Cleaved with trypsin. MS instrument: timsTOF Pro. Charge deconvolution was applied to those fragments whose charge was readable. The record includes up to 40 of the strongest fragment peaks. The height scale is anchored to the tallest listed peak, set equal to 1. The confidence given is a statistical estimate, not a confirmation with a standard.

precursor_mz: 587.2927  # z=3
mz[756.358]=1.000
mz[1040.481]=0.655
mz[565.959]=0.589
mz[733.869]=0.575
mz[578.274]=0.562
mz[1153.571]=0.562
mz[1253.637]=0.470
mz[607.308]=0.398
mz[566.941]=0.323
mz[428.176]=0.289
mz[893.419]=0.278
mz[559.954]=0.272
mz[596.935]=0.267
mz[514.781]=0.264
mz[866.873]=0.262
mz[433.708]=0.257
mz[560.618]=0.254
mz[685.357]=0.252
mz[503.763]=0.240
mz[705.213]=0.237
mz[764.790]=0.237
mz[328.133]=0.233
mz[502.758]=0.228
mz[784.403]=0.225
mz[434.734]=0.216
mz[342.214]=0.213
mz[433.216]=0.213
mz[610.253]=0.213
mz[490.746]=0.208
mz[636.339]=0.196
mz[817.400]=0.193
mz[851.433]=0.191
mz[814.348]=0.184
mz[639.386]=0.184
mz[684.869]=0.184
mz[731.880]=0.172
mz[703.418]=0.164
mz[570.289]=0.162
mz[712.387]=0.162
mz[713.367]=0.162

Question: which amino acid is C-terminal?
Lysine, written K.

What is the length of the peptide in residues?
Length: 13 residues.

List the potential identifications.
* FREWHHFLVVN[Deamidated]M[Oxidation]K, probability 0.95

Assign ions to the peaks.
{"433.216": "b3", "502.758": "y8++", "565.959": "precursor-CH4SO+++", "607.308": "y5", "733.869": "b11++", "756.358": "b5", "893.419": "b6", "1040.481": "b7", "1153.571": "b8"}

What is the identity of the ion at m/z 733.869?
Peak m/z 733.869 -> b11++: the first 11 residues (FREWHHFLVVN), charge 2+.